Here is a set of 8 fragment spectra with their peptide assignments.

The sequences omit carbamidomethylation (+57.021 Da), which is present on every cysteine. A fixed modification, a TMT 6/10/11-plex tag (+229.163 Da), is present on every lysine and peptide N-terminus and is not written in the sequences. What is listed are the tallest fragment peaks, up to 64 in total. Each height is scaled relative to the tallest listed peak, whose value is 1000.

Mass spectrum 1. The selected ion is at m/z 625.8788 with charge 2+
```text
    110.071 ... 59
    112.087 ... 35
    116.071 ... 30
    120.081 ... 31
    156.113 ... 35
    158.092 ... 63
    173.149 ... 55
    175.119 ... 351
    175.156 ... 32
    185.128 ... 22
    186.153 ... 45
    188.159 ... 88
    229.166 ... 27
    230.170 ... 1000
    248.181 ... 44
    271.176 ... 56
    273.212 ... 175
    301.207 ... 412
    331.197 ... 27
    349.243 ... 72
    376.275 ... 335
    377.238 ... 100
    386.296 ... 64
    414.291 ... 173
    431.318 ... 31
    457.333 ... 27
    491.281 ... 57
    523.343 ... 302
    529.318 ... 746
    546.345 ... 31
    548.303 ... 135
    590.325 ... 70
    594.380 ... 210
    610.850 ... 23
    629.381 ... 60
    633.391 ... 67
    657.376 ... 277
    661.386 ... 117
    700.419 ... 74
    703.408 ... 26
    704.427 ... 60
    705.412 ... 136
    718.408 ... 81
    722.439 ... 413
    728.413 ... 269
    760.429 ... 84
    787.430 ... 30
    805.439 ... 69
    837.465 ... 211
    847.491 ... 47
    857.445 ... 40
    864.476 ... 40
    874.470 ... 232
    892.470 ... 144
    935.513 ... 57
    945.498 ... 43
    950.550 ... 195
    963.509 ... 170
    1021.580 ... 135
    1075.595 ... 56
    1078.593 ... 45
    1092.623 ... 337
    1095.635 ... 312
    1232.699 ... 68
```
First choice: ALDQAFK
Assignment confidence: 0.99
Peaks accounted for: 230.170 is whole tag, 529.318 is b3, 722.439 is y4, 301.207 is b1, 376.275 is y1, 523.343 is y2, 657.376 is b4, 728.413 is b5, 837.465 is y5, 594.380 is y3, 950.550 is y6, 273.212 is a1, 414.291 is b2, 705.412 is y4-NH3, 700.419 is a5, 386.296 is a2, 704.427 is y4-H2O, 629.381 is a4, 120.081 is immonium F

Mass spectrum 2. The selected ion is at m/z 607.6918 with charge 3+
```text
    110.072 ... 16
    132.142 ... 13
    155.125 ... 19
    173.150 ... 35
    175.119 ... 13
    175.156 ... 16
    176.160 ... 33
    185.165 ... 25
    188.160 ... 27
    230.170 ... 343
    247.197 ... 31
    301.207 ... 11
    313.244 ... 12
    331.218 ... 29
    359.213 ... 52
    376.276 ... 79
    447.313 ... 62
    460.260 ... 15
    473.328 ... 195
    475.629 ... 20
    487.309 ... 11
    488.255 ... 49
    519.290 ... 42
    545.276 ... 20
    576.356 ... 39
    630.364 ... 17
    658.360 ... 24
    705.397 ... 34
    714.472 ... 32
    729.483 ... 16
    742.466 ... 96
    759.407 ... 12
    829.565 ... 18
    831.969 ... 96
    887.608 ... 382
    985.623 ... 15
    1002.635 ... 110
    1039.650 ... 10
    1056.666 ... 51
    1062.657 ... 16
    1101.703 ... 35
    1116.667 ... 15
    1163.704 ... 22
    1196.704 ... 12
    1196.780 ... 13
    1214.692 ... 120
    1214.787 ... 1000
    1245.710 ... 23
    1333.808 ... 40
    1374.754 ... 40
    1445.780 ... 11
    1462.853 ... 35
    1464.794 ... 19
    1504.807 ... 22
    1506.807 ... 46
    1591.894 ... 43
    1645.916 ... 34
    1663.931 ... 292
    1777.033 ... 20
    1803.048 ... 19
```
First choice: EETELGKEAK
Assignment confidence: 0.90
Peaks accounted for: 230.170 is whole tag, 376.276 is y1, 447.313 is y2, 359.213 is b1, 488.255 is b2, 1333.808 is y8, 1374.754 is b8, 576.356 is y3, 1462.853 is y9, 331.218 is a1, 1245.710 is b7, 460.260 is a2, 1445.780 is b9, 487.309 is y5-NH3++

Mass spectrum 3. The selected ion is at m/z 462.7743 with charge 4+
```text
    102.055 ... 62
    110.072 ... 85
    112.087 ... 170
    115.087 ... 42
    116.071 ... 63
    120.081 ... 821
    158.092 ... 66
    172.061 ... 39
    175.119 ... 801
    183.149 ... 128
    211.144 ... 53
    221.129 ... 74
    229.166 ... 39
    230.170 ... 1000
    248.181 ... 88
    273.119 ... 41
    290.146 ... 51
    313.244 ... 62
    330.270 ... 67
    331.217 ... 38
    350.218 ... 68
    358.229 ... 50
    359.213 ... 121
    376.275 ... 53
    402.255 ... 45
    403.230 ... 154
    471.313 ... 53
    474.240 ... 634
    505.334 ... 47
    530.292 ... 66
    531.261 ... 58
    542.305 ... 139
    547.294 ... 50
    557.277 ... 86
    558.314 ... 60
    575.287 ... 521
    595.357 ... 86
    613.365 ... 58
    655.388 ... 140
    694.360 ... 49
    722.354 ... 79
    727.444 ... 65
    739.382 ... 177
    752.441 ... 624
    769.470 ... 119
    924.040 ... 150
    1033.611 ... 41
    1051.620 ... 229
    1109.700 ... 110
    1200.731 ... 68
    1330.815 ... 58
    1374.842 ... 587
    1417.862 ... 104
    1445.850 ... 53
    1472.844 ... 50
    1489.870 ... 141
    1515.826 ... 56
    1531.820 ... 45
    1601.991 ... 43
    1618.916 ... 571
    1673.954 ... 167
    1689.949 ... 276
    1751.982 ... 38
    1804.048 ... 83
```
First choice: EDTFKPIRLDR
Assignment confidence: 0.99
Peaks accounted for: 230.170 is whole tag, 120.081 is immonium F, 175.119 is y1, 474.240 is b2, 752.441 is y6-NH3, 1374.842 is y9, 575.287 is b3, 112.087 is immonium R-NH3, 1673.954 is b10, 403.230 is y3, 1489.870 is y10, 655.388 is y5-NH3, 542.305 is y4-NH3, 183.149 is int(PI-CO), 359.213 is b1, 769.470 is y6, 1109.700 is y7-NH3, 1417.862 is a8, 595.357 is int(PIRLD), 557.277 is b3-H2O, 722.354 is b4, 158.092 is y1-NH3, 102.055 is immonium E, 211.144 is int(PI), 1445.850 is b8, 290.146 is y2, 547.294 is a3, 1472.844 is y10-NH3, 694.360 is a4, 505.334 is int(FK), 273.119 is y2-NH3, 331.217 is a1

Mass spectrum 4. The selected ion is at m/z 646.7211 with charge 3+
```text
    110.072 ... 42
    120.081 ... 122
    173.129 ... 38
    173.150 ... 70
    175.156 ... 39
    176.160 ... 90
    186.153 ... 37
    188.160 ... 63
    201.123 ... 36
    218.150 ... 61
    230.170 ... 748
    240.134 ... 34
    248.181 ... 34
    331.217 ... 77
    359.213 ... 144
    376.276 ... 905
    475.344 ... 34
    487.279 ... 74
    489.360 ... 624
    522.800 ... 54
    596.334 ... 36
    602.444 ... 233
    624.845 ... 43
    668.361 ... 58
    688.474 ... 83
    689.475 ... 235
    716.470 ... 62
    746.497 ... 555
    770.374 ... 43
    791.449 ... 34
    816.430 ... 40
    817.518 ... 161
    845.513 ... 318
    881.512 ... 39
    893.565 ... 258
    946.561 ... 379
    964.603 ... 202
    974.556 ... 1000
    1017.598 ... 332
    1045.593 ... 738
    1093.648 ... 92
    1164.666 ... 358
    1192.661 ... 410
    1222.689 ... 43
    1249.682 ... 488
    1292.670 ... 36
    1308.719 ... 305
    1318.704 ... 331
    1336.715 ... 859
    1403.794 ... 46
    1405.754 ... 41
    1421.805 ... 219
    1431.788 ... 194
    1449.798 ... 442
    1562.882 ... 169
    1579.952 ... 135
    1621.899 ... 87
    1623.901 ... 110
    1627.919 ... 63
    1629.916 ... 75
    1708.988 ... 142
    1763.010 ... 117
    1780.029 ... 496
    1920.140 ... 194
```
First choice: EKEEAFGSLIK
Assignment confidence: 0.99
Peaks accounted for: 974.556 is b4, 376.276 is y1, 1336.715 is b8, 230.170 is whole tag, 1045.593 is b5, 489.360 is y2, 746.497 is y5, 1249.682 is b7, 1449.798 is b9, 1192.661 is b6, 946.561 is a4, 1164.666 is a6, 1017.598 is a5, 1318.704 is b8-H2O, 845.513 is b3, 1308.719 is a8, 893.565 is y6, 689.475 is y4, 602.444 is y3, 1421.805 is a9, 964.603 is y7, 1431.788 is b9-H2O, 1562.882 is b10, 817.518 is a3, 359.213 is b1, 1579.952 is y10, 120.081 is immonium F, 1093.648 is y8, 688.474 is a2, 331.217 is a1, 716.470 is b2, 1222.689 is y9, 173.129 is int(SL-CO), 201.123 is int(SL)

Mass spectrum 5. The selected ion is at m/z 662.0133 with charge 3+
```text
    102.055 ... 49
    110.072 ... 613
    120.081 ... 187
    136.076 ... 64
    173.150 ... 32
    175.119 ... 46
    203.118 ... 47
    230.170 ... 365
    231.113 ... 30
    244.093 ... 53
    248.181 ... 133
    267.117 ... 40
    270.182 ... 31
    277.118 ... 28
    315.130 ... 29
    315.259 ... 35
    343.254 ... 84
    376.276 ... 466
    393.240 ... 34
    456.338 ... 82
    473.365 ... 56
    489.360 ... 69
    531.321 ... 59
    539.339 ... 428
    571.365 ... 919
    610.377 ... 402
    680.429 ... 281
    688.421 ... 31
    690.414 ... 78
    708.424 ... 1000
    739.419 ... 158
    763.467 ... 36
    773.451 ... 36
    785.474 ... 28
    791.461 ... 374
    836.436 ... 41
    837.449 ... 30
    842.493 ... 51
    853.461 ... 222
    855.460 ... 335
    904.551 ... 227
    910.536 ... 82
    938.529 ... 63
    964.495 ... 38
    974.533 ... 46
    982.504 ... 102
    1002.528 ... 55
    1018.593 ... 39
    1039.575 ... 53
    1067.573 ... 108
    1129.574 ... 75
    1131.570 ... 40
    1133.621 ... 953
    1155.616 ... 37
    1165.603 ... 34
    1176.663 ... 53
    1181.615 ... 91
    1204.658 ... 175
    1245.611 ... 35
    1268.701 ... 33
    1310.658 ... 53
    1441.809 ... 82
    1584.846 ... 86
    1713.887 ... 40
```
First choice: LLDHM[Oxidation]FENEAYK
Assignment confidence: 0.99
Peaks accounted for: 708.424 is b4, 571.365 is b3, 110.072 is immonium H, 376.276 is y1, 539.339 is y2, 610.377 is y3, 791.461 is b5-CH4SO, 230.170 is whole tag, 855.460 is b5, 680.429 is a4, 853.461 is y5, 120.081 is immonium F, 739.419 is y4, 1067.573 is b7-CH4SO, 982.504 is y6, 1181.615 is b8-CH4SO, 343.254 is b1, 456.338 is b2, 690.414 is b4-H2O, 1129.574 is y7, 136.076 is immonium Y, 938.529 is b6-CH4SO, 1002.528 is b6, 1310.658 is b9-CH4SO, 244.093 is int(EN), 102.055 is immonium E, 974.533 is a6, 836.436 is y5-NH3, 1131.570 is b7, 964.495 is y6-H2O, 315.259 is a1, 1245.611 is b8, 837.449 is b5-H2O, 315.130 is int(NEA), 277.118 is int(FE)

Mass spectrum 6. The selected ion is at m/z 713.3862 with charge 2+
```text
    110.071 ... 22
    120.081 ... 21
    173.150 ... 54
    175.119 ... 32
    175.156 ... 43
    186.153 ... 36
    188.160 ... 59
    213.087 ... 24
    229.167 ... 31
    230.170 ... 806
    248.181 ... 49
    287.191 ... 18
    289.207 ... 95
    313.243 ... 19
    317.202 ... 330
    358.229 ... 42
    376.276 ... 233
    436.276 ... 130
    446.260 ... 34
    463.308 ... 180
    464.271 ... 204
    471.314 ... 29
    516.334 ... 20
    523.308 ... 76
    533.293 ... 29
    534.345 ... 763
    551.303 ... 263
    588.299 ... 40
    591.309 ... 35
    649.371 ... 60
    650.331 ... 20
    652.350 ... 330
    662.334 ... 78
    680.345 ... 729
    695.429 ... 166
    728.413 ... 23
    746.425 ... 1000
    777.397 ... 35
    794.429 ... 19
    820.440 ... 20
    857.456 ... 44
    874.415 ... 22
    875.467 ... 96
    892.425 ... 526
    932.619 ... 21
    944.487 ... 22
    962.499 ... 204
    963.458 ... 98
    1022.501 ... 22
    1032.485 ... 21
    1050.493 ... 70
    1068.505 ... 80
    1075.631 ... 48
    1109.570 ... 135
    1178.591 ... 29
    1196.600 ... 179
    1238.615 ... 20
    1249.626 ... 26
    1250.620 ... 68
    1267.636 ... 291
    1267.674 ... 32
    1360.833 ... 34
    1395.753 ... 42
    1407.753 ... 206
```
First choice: SFSEPDASK
Assignment confidence: 0.99
Peaks accounted for: 746.425 is y5, 230.170 is whole tag, 534.345 is y3, 680.345 is b4, 892.425 is b6, 652.350 is a4, 317.202 is b1, 551.303 is b3, 376.276 is y1, 464.271 is b2, 962.499 is y7, 463.308 is y2, 1109.570 is y8, 436.276 is a2, 963.458 is b7, 875.467 is y6, 289.207 is a1, 662.334 is b4-H2O, 523.308 is a3, 1050.493 is b8, 649.371 is y4, 857.456 is y6-H2O, 777.397 is b5, 446.260 is b2-H2O, 533.293 is b3-H2O, 213.087 is int(PD), 728.413 is y5-H2O, 944.487 is y7-H2O, 874.415 is b6-H2O, 1022.501 is a8, 1032.485 is b8-H2O, 120.081 is immonium F, 516.334 is y3-H2O

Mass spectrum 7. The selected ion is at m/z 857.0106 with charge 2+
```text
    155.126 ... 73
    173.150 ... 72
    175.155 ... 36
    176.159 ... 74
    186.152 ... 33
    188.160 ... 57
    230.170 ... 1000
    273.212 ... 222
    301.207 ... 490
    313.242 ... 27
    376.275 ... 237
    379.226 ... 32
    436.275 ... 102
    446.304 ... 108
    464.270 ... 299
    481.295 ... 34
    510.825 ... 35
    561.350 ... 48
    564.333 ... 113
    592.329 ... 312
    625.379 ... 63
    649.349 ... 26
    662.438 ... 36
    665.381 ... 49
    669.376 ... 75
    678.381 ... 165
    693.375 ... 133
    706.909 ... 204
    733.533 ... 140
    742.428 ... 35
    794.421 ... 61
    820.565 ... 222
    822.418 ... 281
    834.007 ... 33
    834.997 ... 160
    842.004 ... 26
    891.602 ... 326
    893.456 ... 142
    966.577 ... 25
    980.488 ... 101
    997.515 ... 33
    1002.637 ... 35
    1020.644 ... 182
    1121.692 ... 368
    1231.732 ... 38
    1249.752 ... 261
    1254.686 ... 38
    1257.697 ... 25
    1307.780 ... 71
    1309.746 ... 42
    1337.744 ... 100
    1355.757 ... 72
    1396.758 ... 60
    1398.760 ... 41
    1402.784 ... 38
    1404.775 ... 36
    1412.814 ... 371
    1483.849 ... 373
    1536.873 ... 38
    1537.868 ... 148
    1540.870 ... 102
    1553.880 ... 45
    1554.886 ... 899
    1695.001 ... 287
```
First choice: AYQTEASKK
Assignment confidence: 0.99
Peaks accounted for: 230.170 is whole tag, 301.207 is b1, 1412.814 is y8, 1121.692 is y6, 891.602 is y4, 592.329 is b3, 464.270 is b2, 822.418 is b5, 1249.752 is y7, 376.275 is y1, 820.565 is y3, 273.212 is a1, 706.909 is y8++, 1020.644 is y5, 893.456 is b6, 733.533 is y2, 693.375 is b4, 564.333 is a3, 446.304 is y4++, 436.275 is a2, 980.488 is b7, 1337.744 is b8, 669.376 is b8++, 625.379 is y7++, 794.421 is a5, 665.381 is a4, 561.350 is y6++, 1309.746 is a8, 1231.732 is y7-H2O, 1002.637 is y5-H2O, 510.825 is y5++

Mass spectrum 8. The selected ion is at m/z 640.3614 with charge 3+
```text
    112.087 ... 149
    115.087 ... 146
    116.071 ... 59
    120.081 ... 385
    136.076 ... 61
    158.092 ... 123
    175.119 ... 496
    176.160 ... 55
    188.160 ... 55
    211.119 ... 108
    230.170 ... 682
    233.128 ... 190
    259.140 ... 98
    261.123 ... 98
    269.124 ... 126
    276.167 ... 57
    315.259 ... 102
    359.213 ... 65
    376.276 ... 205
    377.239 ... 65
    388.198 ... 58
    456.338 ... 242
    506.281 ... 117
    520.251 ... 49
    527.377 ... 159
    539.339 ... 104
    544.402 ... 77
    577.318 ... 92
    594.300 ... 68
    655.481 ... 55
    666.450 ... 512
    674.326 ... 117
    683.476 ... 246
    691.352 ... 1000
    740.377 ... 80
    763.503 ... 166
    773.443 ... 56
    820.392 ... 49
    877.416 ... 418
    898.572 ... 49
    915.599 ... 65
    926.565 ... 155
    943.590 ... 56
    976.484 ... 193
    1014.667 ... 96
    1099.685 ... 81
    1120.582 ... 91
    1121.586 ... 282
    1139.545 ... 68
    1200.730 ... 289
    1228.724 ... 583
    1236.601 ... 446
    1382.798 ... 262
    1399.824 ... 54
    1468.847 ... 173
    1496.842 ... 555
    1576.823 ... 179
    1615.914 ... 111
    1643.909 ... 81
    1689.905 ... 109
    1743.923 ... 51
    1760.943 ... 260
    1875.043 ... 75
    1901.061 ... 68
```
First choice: IIARPYVGEPGNFTR
Assignment confidence: 0.99
Peaks accounted for: 691.352 is y6, 230.170 is whole tag, 1228.724 is b9, 1496.842 is b12, 666.450 is b4-NH3, 175.119 is y1, 1236.601 is y11, 877.416 is y8, 120.081 is immonium F, 1200.730 is a9, 1382.798 is b11, 683.476 is b4, 456.338 is b2, 976.484 is y9, 233.128 is int(PY-CO), 1576.823 is y14, 1468.847 is a12, 763.503 is b5-NH3, 527.377 is b3, 926.565 is b6-NH3, 112.087 is immonium R-NH3, 269.124 is int(PGN), 158.092 is y1-NH3, 674.326 is y6-NH3, 1615.914 is a13, 315.259 is a1, 259.140 is y2-NH3, 261.123 is int(PY), 1643.909 is b13, 1099.685 is b8, 594.300 is y5, 1139.545 is y10, 915.599 is a6, 136.076 is immonium Y, 276.167 is y2, 943.590 is b6, 655.481 is a4, 520.251 is y4-NH3, 820.392 is y7

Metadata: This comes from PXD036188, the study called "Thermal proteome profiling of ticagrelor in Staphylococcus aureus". The material is from Staphylococcus aureus. Two-dimensional thermal proteome profiling (temperature and ticagrelor concentration) was used to find proteins whose stability or abundance changes when Staphylococcus aureus lysate or live cells are exposed to the antiplatelet drug ticagrelor. This was part of a study of drug combinations in Gram-positive bacteria, where ticagrelor synergised with cationic antibiotics. Proteins were digested with trypsin. Acquisition instrument: Q Exactive.